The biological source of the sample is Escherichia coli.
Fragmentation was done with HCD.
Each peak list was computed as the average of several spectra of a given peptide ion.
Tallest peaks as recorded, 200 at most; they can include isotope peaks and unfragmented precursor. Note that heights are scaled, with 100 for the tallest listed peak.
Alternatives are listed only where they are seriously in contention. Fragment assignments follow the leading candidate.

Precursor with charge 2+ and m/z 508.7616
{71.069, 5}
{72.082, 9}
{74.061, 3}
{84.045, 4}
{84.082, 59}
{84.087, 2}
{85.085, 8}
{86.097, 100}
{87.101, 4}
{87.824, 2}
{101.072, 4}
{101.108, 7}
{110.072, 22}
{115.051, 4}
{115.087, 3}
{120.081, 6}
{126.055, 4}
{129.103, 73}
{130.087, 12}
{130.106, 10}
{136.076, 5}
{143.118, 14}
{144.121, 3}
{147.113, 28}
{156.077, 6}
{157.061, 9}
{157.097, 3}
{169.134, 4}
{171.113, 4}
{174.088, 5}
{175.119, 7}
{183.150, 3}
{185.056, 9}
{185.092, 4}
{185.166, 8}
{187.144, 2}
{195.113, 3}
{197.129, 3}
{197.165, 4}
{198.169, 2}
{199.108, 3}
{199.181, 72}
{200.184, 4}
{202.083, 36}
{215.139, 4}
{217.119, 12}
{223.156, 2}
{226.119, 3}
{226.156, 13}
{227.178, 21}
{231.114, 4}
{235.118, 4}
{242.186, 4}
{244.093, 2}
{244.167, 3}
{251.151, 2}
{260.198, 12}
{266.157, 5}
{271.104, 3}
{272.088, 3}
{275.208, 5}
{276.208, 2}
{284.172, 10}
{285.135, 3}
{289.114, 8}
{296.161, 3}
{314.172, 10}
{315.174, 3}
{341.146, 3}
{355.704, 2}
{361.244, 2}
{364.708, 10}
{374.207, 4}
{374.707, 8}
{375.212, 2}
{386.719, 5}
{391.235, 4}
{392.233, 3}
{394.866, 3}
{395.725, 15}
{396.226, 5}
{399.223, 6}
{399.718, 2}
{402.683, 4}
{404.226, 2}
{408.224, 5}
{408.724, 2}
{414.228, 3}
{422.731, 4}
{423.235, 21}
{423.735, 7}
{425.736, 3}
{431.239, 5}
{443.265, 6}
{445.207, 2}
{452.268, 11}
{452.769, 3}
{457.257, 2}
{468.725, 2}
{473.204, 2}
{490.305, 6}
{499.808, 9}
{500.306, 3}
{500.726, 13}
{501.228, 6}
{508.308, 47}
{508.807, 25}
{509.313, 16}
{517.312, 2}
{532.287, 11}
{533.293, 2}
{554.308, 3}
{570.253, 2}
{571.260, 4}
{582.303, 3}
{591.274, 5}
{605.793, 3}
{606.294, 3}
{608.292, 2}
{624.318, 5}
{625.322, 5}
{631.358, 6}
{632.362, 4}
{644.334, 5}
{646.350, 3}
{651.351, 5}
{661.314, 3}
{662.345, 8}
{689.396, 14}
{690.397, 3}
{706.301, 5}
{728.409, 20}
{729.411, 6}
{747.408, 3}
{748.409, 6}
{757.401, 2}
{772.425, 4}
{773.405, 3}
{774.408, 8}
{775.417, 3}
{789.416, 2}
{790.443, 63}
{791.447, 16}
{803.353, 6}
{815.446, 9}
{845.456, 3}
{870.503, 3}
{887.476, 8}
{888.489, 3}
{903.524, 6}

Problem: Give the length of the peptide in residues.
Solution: Peptide length = 9 residues.

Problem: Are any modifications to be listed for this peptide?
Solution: No reportable modification.

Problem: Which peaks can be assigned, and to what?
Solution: 147.113 y(1) +K, 284.172 y(2) +H, 431.239 y(3) +F, 532.287 y(4) +T, 631.358 y(5) +V, 728.409 y(6) +P, 364.708 y(6)^2, 815.446 y(7) +S, 408.224 y(7)^2, 202.083 b(2) +SN, 289.114 b(3) +S, 129.103 y(1)-H2O, 130.087 y(1)-NH3, 266.157 y(2)-H2O, 355.704 y(6)-H2O^2, 399.223 y(7)-H2O^2, 185.056 b(2)-NH3, 271.104 b(3)-H2O, 272.088 b(3)-NH3, 174.088 a(2), 582.303 int PVTFH, 72.082 immonium V, 74.061 immonium T, 84.082 immonium K-NH3, 101.108 immonium K, 110.072 immonium H, 120.081 immonium F, 85.085 immonium K-NH3 13C, 130.106 y(1)-H2O 13C, 399.718 y(7)-H2O^2 13C, 408.724 y(7)^2 13C, 533.293 y(4) 13C, 632.362 y(5) 13C, 729.411 y(6) 13C

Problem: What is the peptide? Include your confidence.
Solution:
1) SNSPVTFHK 99%

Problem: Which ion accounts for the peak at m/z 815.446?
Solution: It is y(7) at m/z 815.446: the last 7 residues (SPVTFHK), charge 1+.

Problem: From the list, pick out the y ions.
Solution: y1, y2, y3, y4, y5, y6 and y7.